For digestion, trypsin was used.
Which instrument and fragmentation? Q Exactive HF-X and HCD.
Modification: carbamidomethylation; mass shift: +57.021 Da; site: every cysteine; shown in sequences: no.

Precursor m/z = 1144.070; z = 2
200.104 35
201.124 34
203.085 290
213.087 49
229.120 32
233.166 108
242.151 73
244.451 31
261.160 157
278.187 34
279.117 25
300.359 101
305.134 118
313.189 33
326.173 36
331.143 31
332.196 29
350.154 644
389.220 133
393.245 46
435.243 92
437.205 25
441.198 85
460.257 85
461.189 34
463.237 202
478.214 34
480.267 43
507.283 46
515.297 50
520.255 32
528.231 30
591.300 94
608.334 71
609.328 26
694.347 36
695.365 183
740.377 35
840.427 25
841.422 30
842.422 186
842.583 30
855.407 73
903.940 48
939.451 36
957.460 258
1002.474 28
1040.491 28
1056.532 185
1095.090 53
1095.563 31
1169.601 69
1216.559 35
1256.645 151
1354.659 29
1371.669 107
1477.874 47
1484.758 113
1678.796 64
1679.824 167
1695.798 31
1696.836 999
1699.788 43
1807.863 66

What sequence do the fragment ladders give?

The neutral mass calculated from the precursor m/z 1144.070 and charge 2+ is 2286.125 Da.

Start at 19.018 (water plus a proton) and follow the y series from the C-terminus:
y? 393.245: +374.227 = unidentified residues
y? 507.283: +114.038 = N
y? 608.334: +101.051 = T
y? 695.365: +87.031 = S
y? 842.422: +147.057 = F
y? 957.460: +115.038 = D
y? 1056.532: +99.072 = V
y? 1169.601: +113.069 = L/I
y? 1256.645: +87.044 = S
y? 1371.669: +115.024 = D
y? 1484.758: +113.089 = L/I
y? 1696.836: +212.078 = tentatively D + P, order unknown
Delta mass, final y ion to intact peptide (MH+): 590.30 = unidentified residues

b series from the N-terminal end, starting value H+ (1.007):
b2 203.085: +202.078 = tentatively A + M, or D + S, or T + T, order unknown
b3 350.154: +147.069 = F
b4 463.237: +113.083 = L/I
b5 591.300: +128.063 = Q

Combined: [202.078]FLQ[212.078]LDSLVDFSTN[374.227]. These steps give only the mass of each gap. Leu and Ile weigh the same, so both are written L.

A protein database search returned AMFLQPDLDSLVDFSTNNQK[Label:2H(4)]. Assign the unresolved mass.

202.078 = AM (calculated 202.078)
212.078 = PD (calculated 212.080)
374.227 = NQK[Label:2H(4)] (calculated 374.222)
Peptide mass: 2286.114 Da (calculated).

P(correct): 99%
Assigned peaks: y15 (1696.836), b3 (350.154), b2 (203.085), y8 (957.460), b4 (463.237), y7 (842.422), y9 (1056.532), y6 (695.365), b15 (1679.824), internal-FL (261.160), y11 (1256.645), internal-FLQ (389.220), y13 (1484.758), internal-FL-CO (233.166), y12 (1371.669), b5 (591.300), a4 (435.243), internal-PDLD (441.198), internal-LQ (242.151), y5 (608.334), y10 (1169.601), y16-NH3 (1807.863), internal-PD (213.087), y16-H2O 2+ (903.940), y4 (507.283), y3 (393.245), internal-PDL (326.173), y8-H2O (939.451), internal-SL (201.124), internal-DL (229.120), internal-PDLDS (528.231), y12-NH3 (1354.659), internal-MF (279.117)